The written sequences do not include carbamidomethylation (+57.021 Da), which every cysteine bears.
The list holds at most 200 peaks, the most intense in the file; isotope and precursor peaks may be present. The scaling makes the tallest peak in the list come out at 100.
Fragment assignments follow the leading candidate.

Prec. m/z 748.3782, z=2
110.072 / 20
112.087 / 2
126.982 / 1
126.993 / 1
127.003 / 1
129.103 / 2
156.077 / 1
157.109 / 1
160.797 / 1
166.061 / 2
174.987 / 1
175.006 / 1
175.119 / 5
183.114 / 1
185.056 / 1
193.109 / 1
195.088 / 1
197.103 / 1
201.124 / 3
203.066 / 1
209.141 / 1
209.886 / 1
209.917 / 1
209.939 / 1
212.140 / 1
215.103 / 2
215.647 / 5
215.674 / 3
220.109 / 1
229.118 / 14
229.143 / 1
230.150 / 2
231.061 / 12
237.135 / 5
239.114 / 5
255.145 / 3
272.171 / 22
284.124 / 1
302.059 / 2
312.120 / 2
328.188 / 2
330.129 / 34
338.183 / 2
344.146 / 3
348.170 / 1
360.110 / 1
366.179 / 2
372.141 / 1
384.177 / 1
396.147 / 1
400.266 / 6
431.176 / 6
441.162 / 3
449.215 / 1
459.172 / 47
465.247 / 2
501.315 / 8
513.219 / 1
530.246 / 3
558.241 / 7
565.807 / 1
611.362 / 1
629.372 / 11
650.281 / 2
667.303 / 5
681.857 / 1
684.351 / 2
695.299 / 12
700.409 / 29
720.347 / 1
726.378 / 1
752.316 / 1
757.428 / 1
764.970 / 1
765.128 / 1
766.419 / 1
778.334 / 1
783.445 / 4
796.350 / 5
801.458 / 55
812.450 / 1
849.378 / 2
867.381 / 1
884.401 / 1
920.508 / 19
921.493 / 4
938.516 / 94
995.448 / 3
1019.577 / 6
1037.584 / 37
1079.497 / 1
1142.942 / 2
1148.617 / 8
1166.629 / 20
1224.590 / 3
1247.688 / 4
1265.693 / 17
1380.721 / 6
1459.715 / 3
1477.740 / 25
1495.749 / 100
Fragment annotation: 175.119 y1 +R, 272.171 y2 +P, 400.266 y3 +K, 501.315 y4 +T, 629.372 y5 +Q, 700.409 y6 +A, 801.458 y7 +T, 938.516 y8 +H, 1037.584 y9 +V, 1166.629 y10 +E, 1265.693 y11 +V, 1380.721 y12 +D, 231.061 b2 +DD, 330.129 b3 +V, 459.172 b4 +E, 558.241 b5 +V, 695.299 b6 +H, 796.350 b7 +T, 867.381 b8 +A, 995.448 b9 +Q, 1224.590 b11 +TK, 157.109 y1-18, 255.145 y2-17, 611.362 y5-18, 783.445 y7-18, 920.508 y8-18, 921.493 y8-17, 1019.577 y9-18, 1148.617 y10-18, 1247.688 y11-18, 681.857 y12-18^2, 312.120 b3-18, 441.162 b4-18, 778.334 b7-18, 849.378 b8-18, 203.066 a2, 431.176 a4, 530.246 a5, 667.303 a6, 1495.749 precursor, 201.124 int. VE-28, 209.141 int. VH-28, 212.140 int. TK-18, 215.103 int. DV, 229.118 int. VE, 230.150 int. TK, 237.135 int. VH, 239.114 int. HT, 328.188 int. VEV, 338.183 int. VHT, 344.146 int. DVE, 366.179 int. EVH, 465.247 int. VEVH, 110.072 immonium H, 112.087 immonium R-17
Match: DDVEVHTAQTKPR, 0.99
PTMs: none
Chemical formula: C62H102N20O23
Mass error: -0.5 ppm
Matched intensity: 89%
Bond coverage: 12 of 12
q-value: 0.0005
Stretches of unproven order: none

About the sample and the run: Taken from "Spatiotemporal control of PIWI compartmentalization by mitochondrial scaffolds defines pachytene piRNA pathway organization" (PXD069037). Sample from Mus musculus. Sample conditions: material: testis; genotype: wild type; time: adult; extract: immunoprecipitate. Proteolysis was carried out with trypsin. Mass spectrometer used: Q Exactive. Charge deconvolution was applied to those fragments whose charge was readable.